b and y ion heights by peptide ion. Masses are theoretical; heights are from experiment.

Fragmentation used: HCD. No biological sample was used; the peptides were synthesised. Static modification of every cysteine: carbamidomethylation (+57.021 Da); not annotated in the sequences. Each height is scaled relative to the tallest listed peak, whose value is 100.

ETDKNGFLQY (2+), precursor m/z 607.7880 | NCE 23
{182.0812, 100} <y1>;
{231.0975, 14} <b2>;
{310.1397, 86} <y2>;
{423.2238, 27} <y3>;
{453.2218, 18} <b8++>;
{517.2511, 52} <b9++>;
{543.2667, 4} <y9++>;
{741.3566, 4} <y6>;
{792.3522, 35} <b7>;
{905.4363, 69} <b8>;
{984.4785, 25} <y8>;
{1033.4949, 38} <b9>

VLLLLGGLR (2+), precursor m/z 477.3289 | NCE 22
{175.1190, 2} <y1>;
{213.1598, 77} <b2>;
{326.2438, 45} <b3>;
{345.2245, 7} <y3>;
{371.2527, 18} <y7++>;
{402.2459, 67} <y4>;
{427.7947, 4} <y8++>;
{439.3279, 30} <b4>;
{515.3300, 63} <y5>;
{552.4119, 17} <b5>;
{609.4334, 3} <b6>;
{628.4141, 52} <y6>;
{741.4981, 100} <y7>;
{854.5822, 8} <y8>

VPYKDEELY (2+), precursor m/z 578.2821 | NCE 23
{182.0812, 40} <y1>;
{197.1284, 8} <b2>;
{295.1652, 11} <y2>;
{360.1918, 2} <b3>;
{424.2078, 4} <y3>;
{431.2031, 5} <b7++>;
{480.2215, 2} <y7++>;
{487.7451, 32} <b8++>;
{528.7479, 100} <y8++>;
{603.3137, 1} <b5>;
{732.3563, 3} <b6>;
{796.3723, 4} <y6>;
{861.3989, 27} <b7>;
{959.4357, 19} <y7>;
{974.4829, 50} <b8>;
{1056.4884, 18} <y8>

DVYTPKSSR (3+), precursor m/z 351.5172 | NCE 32
{175.1190, 16} <y1>;
{215.1026, 4} <b2>;
{239.1426, 2} <y4++>;
{262.1510, 5} <y2>;
{287.6690, 61} <y5++>;
{338.1928, 13} <y6++>;
{349.1830, 50} <y3>;
{419.7245, 3} <y7++>;
{477.2780, 45} <y4>;
{574.3307, 100} <y5>;
{675.3784, 5} <y6>;
{838.4418, 1} <y7>

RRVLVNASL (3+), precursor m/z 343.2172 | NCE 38
{132.1019, 80} <y1>;
{157.1084, 17} <b2++>;
{206.6426, 12} <b3++>;
{219.1339, 9} <y2>;
{263.1846, 39} <b4++>;
{312.7188, 23} <b5++>;
{369.7403, 100} <b6++>;
{525.3620, 12} <b4>;
{624.4304, 11} <b5>;
{738.4733, 28} <b6>

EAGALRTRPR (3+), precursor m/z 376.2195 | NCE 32
{175.1190, 59} <y1>;
{265.1639, 16} <y4++>;
{272.1717, 41} <y2>;
{463.7858, 100} <y8++>;
{476.7698, 21} <b9++>;
{499.3043, 79} <y9++>;
{529.3205, 11} <y4>

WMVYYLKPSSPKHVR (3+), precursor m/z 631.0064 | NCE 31
{175.1190, 14} <y1>;
{274.1874, 3} <y2>;
{318.1271, 35} <b2>;
{318.7007, 5} <y5++>;
{362.2166, 1} <y6++>;
{405.7327, 1} <y7++>;
{411.2463, 6} <y3>;
{417.1955, 9} <b3>;
{454.2591, 21} <y8++>;
{518.3065, 22} <y9++>;
{574.8486, 9} <y10++>;
{636.3940, 10} <y5>;
{656.3802, 22} <y11++>;
{723.4260, 4} <y6>;
{737.9119, 37} <y12++>;
{787.4461, 42} <y13++>;
{810.4581, 6} <y7>;
{852.9664, 20} <y14++>;
{907.5108, 100} <y8>;
{1035.6058, 12} <y9>;
{1148.6898, 4} <y10>;
{1311.7532, 2} <y11>

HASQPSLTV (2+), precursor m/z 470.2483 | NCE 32
{110.0706, 34} <Imm-H>;
{118.0863, 25} <y1>;
{209.1033, 51} <b2>;
{219.1339, 100} <y2>;
{261.1270, 4} <b5++>;
{296.1353, 26} <b3>;
{304.6430, 18} <b6++>;
{361.1850, 2} <b7++>;
{411.7089, 17} <b8++>;
{424.1939, 99} <b4>;
{516.3028, 3} <y5>;
{521.2466, 4} <b5>;
{608.2787, 44} <b6>;
{721.3628, 41} <b7>;
{822.4105, 3} <b8>